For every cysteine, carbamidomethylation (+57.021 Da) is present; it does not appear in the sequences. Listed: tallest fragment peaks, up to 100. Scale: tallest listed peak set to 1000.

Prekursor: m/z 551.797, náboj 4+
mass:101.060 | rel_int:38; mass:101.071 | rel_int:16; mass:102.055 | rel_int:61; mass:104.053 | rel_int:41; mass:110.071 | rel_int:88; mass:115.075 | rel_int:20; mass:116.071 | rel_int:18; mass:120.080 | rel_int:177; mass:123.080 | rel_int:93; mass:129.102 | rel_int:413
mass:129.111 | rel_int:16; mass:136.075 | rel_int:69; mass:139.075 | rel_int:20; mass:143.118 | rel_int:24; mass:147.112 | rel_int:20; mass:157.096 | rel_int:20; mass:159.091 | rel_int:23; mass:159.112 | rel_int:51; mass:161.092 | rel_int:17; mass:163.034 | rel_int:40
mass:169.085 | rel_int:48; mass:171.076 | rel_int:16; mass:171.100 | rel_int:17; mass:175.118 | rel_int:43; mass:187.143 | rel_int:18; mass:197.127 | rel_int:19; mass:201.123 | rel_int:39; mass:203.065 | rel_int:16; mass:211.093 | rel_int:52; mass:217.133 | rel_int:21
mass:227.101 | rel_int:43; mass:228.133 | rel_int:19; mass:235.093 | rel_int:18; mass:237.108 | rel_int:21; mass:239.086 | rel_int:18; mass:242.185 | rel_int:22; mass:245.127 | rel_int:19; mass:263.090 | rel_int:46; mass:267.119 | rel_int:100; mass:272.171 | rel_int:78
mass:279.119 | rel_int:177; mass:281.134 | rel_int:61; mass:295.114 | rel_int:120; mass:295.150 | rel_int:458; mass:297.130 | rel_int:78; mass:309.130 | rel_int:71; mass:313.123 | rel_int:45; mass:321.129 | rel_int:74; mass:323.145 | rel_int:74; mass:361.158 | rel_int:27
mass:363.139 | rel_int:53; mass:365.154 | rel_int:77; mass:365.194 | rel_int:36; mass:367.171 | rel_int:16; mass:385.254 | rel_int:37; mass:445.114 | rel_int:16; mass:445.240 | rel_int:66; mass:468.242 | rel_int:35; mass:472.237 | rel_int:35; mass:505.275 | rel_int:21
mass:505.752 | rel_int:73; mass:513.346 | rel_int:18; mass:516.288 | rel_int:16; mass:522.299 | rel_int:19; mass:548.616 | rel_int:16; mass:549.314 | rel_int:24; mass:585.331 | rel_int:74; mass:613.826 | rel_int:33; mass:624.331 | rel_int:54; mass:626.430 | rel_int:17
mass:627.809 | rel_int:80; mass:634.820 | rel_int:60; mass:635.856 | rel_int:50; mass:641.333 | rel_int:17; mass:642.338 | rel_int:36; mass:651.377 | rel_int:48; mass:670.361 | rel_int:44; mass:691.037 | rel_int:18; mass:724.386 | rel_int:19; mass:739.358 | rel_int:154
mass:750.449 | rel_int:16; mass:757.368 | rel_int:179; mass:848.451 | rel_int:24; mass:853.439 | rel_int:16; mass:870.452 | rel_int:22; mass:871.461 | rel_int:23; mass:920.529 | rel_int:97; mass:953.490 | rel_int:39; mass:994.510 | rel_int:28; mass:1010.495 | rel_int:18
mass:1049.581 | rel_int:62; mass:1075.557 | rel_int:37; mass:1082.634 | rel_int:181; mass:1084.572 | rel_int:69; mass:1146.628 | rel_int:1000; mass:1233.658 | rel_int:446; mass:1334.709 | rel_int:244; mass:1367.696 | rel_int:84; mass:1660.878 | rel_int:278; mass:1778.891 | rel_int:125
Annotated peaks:
175.118 y1 +R
272.171 y2 +P
385.254 y3 +I
513.346 y4 +K
626.430 y5 +I
920.529 y7 +FM(ox)
1049.581 y8 +E
1146.628 y9 +P
1233.658 y10 +S
1334.709 y11 +T
505.275 y17++++
642.338 b6
757.368 b7 +D
870.452 b8 +I
516.288 y8-H2O++
1082.634 y9-CH4SO
624.331 b6-H2O
739.358 b7-H2O
953.490 b9-H2O
102.055 a1
472.237 KDID internal
104.053 imm(M)
120.080 imm(F)
129.111 imm(R)
871.461 b8 13C
Possible identities:
- EGVKDIDITSPEFM(ox)IKIPR 0.99
Theoretical neutral mass: 2203.1559 Da; Explained intensity: 42%; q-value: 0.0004; Protein's organism: Mus musculus; Observed mass: 2203.159 Da; Order not fixed by the main ion series: E1-G2, V3-I6, F13-M14

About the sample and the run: Species listed for the study: Homo sapiens and Mus musculus. Sample conditions: method: HCD, Orbitrap MS/MS peak list (MaxQuant). The sample was digested using trypsin. The peak lists were processed by MaxQuant, which moves fragments of known charge to their 1+ m/z.